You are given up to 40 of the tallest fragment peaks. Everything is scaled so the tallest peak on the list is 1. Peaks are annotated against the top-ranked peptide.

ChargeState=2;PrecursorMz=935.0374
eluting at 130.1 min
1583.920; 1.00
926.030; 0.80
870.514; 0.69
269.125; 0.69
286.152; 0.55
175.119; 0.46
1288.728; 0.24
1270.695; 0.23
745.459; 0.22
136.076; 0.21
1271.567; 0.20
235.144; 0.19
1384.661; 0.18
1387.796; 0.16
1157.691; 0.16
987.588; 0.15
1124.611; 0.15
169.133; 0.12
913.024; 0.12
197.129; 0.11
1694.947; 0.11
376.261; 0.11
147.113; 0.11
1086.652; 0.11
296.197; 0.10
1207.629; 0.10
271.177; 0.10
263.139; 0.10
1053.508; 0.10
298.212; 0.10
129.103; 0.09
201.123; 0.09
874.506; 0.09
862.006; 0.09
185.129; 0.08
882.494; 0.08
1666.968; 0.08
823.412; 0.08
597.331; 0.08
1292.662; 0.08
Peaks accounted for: 175.119 is y1, 745.459 is y7, 874.506 is y8, 987.588 is y9, 1086.652 is y10, 1157.691 is y11, 1288.728 is y12, 1387.796 is y13, 1583.920 is y15, 870.514 is y16^2+, 286.152 is b2, 882.494 is b8, 1124.611 is b10, 1694.947 is b16, 271.177 is y2-NH3, 862.006 is y16-NH3^2+, 269.125 is b2-NH3, 597.331 is b11-H2O^2+, 1666.968 is a16, 926.030 is precursor-H2O^2+, 169.133 is internal-PV-CO, 197.129 is internal-PV, 201.123 is internal-SL, 296.197 is internal-PVV
Likeliest peptide: ERPVVMAVLESLTGVLR, very strong
Modifications: none
Elemental formula: C82H145N23O24S
Calculated mass: 1868.0554 Da
Precursor mass error: +2.6 ppm
Backbone bonds with an ion: 10 of 16
Source protein: Importin-4 (Ipo4, Q8VI75)
Organism: Mus musculus
Order not shown by the fragments: P3-V4, S11-L16

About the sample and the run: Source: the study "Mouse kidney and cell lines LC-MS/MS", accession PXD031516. Source organism: Mus musculus. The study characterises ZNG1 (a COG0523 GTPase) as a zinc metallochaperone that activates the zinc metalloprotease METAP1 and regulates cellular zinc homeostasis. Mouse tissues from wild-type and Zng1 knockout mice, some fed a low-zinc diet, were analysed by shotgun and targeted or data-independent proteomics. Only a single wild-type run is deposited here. Experimental condition: genotype: wild type. Protein digestion was performed with trypsin. Fragment ions were generated by HCD.